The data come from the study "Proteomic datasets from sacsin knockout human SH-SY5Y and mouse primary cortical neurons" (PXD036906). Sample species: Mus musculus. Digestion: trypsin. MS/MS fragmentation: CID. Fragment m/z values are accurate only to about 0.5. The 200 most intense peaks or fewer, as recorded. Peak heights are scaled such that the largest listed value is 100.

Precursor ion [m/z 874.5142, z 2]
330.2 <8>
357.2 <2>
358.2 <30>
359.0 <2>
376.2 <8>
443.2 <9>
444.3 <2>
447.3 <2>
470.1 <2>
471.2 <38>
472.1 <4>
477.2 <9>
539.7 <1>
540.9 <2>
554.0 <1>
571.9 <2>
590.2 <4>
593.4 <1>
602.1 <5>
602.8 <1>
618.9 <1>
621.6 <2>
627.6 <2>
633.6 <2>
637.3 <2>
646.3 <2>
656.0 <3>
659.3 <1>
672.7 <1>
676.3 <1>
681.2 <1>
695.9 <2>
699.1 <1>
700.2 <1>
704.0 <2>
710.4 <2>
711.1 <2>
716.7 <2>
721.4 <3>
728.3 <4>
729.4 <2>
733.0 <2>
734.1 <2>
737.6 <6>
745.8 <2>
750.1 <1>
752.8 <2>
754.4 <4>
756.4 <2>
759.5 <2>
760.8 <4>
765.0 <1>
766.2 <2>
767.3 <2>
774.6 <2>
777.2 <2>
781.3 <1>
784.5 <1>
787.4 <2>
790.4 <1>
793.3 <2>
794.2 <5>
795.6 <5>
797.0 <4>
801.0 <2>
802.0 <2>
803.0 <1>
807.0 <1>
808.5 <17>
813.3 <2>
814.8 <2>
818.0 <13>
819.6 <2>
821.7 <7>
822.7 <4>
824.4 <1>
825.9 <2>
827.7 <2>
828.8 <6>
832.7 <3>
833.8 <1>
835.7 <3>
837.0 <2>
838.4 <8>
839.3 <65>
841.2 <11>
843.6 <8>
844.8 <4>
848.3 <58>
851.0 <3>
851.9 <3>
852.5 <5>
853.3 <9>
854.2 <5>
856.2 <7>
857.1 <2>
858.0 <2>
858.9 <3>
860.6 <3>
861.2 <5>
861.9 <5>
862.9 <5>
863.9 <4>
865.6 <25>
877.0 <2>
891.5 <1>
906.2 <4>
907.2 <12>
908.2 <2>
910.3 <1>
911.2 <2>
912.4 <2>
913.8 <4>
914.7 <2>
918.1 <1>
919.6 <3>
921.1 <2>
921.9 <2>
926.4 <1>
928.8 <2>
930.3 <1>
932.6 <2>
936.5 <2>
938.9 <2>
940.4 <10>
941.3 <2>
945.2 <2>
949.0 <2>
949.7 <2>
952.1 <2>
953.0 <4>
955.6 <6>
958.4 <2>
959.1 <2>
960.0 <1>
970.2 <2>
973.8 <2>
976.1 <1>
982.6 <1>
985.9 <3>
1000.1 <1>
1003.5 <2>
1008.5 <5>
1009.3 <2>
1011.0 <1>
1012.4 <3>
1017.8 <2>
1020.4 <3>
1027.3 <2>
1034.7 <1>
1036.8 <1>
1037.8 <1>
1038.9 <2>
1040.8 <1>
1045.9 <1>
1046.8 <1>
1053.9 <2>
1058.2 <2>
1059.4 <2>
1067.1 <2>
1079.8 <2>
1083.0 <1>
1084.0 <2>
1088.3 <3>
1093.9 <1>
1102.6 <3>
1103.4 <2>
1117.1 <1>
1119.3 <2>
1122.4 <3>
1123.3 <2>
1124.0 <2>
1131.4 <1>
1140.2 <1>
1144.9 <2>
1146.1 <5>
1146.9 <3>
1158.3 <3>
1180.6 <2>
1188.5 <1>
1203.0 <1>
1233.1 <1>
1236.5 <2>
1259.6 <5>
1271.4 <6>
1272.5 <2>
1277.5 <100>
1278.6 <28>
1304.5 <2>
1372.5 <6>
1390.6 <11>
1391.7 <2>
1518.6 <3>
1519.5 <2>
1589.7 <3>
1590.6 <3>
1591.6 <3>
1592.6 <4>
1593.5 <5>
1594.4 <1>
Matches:
1. [TMT6plex]-QIPC[Carbamidomethyl]IVSMLTK[TMT6plex] | 99%
Mods: a TMT 6/10/11-plex tag on the N-terminus, carbamidomethylation on C4 and a TMT 6/10/11-plex tag on K11 | Formula: C72[13C]8H140N16[15N]2O20S2 | Theoretical neutral mass: 1747.0142 Da | Bond coverage: 9 of 10 | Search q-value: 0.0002 | From protein: Caspase-3 (Casp3, P70677) | Order not fixed by the main ion series: P3-C4
Peak labels:
1277.5,y9
471.2,b2
358.2,b1 or y1-H2O
1278.6,y9 isotope
865.6,parent-H2O²⁺
808.5,y5
907.2,y6
841.2,b5
1390.6,y10
940.4,b6
443.2,a2
477.2,y2
376.2,y1
330.2,a1
590.2,y3
728.3,b4
472.1,b2 isotope
1020.4,y7
721.4,y4
941.3,b6 isotope
908.2,y6 isotope
729.4,b4 isotope
1391.7,y10 isotope